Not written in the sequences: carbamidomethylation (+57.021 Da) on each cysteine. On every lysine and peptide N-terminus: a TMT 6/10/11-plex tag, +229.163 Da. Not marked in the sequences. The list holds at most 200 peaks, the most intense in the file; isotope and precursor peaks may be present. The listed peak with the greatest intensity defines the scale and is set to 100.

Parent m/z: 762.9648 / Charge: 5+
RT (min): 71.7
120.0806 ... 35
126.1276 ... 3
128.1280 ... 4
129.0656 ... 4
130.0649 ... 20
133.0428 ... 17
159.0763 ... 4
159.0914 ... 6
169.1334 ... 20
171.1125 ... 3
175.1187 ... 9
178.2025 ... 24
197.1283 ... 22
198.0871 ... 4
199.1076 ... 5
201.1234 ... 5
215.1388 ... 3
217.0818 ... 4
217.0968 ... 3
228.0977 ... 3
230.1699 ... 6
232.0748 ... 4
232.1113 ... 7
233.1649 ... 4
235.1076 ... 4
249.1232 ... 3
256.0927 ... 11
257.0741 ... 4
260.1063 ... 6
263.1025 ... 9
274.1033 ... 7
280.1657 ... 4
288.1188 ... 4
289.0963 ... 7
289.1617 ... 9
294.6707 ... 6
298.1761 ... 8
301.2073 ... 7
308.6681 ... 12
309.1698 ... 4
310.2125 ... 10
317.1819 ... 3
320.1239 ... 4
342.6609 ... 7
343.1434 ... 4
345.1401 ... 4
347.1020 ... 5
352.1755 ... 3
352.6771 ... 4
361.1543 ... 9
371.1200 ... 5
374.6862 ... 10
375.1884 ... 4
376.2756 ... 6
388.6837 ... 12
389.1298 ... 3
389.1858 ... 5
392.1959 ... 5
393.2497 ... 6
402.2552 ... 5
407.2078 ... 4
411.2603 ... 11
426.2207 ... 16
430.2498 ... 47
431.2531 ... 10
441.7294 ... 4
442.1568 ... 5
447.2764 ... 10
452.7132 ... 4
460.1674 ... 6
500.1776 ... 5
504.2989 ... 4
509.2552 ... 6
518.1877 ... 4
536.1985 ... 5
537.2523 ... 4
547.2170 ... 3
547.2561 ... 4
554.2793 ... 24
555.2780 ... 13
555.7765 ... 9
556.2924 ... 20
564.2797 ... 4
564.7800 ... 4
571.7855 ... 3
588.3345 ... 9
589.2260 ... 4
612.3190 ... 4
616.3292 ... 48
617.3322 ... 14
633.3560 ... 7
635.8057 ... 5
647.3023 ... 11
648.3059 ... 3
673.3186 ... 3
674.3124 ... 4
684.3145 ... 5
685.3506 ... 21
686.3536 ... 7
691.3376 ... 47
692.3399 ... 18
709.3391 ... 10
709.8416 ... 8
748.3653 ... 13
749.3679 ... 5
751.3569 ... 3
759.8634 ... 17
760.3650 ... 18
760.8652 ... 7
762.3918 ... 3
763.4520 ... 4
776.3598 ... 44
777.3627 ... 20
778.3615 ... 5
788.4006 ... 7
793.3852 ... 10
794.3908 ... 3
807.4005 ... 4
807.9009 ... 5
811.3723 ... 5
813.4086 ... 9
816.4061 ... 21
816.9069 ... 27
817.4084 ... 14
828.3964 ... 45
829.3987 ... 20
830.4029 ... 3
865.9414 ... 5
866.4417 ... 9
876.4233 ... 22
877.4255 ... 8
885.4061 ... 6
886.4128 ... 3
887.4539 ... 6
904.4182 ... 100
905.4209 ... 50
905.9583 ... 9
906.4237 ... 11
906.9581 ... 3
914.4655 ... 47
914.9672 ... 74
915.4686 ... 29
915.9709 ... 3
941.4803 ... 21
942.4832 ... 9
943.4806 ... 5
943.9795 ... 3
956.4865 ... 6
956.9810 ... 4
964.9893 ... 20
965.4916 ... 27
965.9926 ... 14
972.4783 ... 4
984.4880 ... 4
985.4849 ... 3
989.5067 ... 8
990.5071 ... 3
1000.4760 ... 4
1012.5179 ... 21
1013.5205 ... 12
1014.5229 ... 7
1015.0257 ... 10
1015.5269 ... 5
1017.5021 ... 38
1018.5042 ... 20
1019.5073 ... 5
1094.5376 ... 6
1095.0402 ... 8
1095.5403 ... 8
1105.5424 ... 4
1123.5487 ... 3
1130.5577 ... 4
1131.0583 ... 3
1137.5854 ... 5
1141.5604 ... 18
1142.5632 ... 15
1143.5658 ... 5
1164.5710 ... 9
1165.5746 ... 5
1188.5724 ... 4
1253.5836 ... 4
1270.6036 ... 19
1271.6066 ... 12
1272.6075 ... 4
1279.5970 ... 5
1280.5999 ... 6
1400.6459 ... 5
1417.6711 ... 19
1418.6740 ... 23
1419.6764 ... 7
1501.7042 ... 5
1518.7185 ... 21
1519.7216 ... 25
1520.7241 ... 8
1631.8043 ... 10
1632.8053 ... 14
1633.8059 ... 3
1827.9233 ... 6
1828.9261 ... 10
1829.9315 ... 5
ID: AEWCQIFDGTDACVTPVLTFEEALHHQHNR
How sure: 99%
Competing matches: none in contention
Mods: only the fixed ones; Formula: C164[13C]4H249N46[15N]O51S2; Monoisotopic mass: 3809.7882 Da; Mass error: -0.1 ppm; Intensity explained: 80%; Cleavages seen: 25 of 29; Organism: Mus musculus; Precursor neutral mass: 3809.788 Da
Peak assignments: 120.0806 (F immonium), 126.1276 (tag reporter), 128.1280 (tag reporter), 133.0428 (C(cam) immonium), 159.0763 (int GT), 159.0914 (W immonium), 169.1334 (int PV-28), 171.1125 (int TP-28), 175.1187 (y1), 197.1283 (int PV), 199.1076 (int TP), 201.1234 (int VT), 215.1388 (int LT), 217.0818 (int TD), 230.1699 (whole tag), 232.0748 (int AC), 232.1113 (int CV-28), 235.1076 (int FD-28), 249.1232 (int TF), 256.0927 (int DGT-18), 260.1063 (int CV), 263.1025 (int FD), 274.1033 (int DGT), 280.1657 (int VTP-18), 288.1188 (int TDA), 289.0963 (int CQ), 289.1617 (y2), 298.1761 (int VTP), 301.2073 (b1), 310.2125 (int PVL), 320.1239 (int FDG), 343.1434 (int CVT-18), 345.1401 (int GTDA), 347.1020 (int DAC), 361.1543 (int CVT), 389.1298 (int DGTD), 402.2552 (a2), 411.2603 (int TPVL), 426.2207 (y3), 430.2498 (b2), 431.2531 (b2 isotope), 537.2523 (y4-17), 554.2793 (y4), 555.2780 (y4 isotope), 588.3345 (a3), 616.3292 (b3), 617.3322 (b3 isotope), 635.8057 (y10^2+), 674.3124 (y5-17), 691.3376 (y5), 692.3399 (y5 isotope), 709.3391 (y11^2+), 709.8416 (y11^2+ isotope), 748.3653 (a4), 749.3679 (a4 isotope), 751.3569 (y12-17^2+), 759.8634 (y12^2+), 760.3650 (y12^2+ isotope), 760.8652 (y12^2+ 2nd isotope), 776.3598 (b4), 777.3627 (b4 isotope), 778.3615 (b4 2nd isotope), 807.4005 (y13-18^2+), 807.9009 (y13-18^2+ isotope), 811.3723 (y6-17), 816.4061 (y13^2+), 816.9069 (y13^2+ isotope), 817.4084 (y13^2+ 2nd isotope), 828.3964 (y6), 829.3987 (y6 isotope), 830.4029 (y6 2nd isotope), 865.9414 (y14^2+), 866.4417 (y14^2+ isotope), 876.4233 (a5), 877.4255 (a5 isotope), 904.4182 (b5), 905.4209 (b5 isotope), 905.9583 (y15-17^2+), 906.4237 (b5 2nd isotope), 914.4655 (y15^2+), 914.9672 (y15^2+ isotope), 915.4686 (y15^2+ 2nd isotope), 915.9709 (y15^2+ 3rd isotope), 941.4803 (y7), 942.4832 (y7 isotope), 943.4806 (y7 2nd isotope), 964.9893 (y16^2+), 965.4916 (y16^2+ isotope), 965.9926 (y16^2+ 2nd isotope), 989.5067 (a6), 990.5071 (a6 isotope), 1000.4760 (b6-17), 1012.5179 (y8), 1013.5205 (y8 isotope), 1014.5229 (y8 2nd isotope), 1015.5269 (y8 3rd isotope), 1017.5021 (b6), 1018.5042 (b6 isotope), 1019.5073 (b6 2nd isotope), 1094.5376 (y18^2+), 1095.0402 (y18^2+ isotope), 1095.5403 (y18^2+ 2nd isotope), 1123.5487 (y9-18), 1141.5604 (y9), 1142.5632 (y9 isotope), 1143.5658 (y9 2nd isotope), 1164.5710 (b7), 1165.5746 (b7 isotope), 1253.5836 (y10-17), 1270.6036 (y10), 1271.6066 (y10 isotope), 1272.6075 (y10 2nd isotope), 1279.5970 (b8), 1280.5999 (b8 isotope), 1400.6459 (y11-17), 1417.6711 (y11), 1418.6740 (y11 isotope), 1419.6764 (y11 2nd isotope), 1501.7042 (y12-17), 1518.7185 (y12), 1519.7216 (y12 isotope), 1520.7241 (y12 2nd isotope), 1631.8043 (y13), 1632.8053 (y13 isotope), 1633.8059 (y13 2nd isotope), 1827.9233 (y15), 1828.9261 (y15 isotope), 1829.9315 (y15 2nd isotope)

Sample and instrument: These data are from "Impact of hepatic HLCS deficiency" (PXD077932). The sample is from Mus musculus. Sample details: run type: fraction series; material: liver; genotype: Hlcs floxed; time: 24 h fasted; tmt mix: eGFP-injected control and iCre-injected Hlcs liver knockout; fraction: 3. For digestion, trypsin was used. MS instrument: Orbitrap Fusion Lumos | fragmentation: HCD.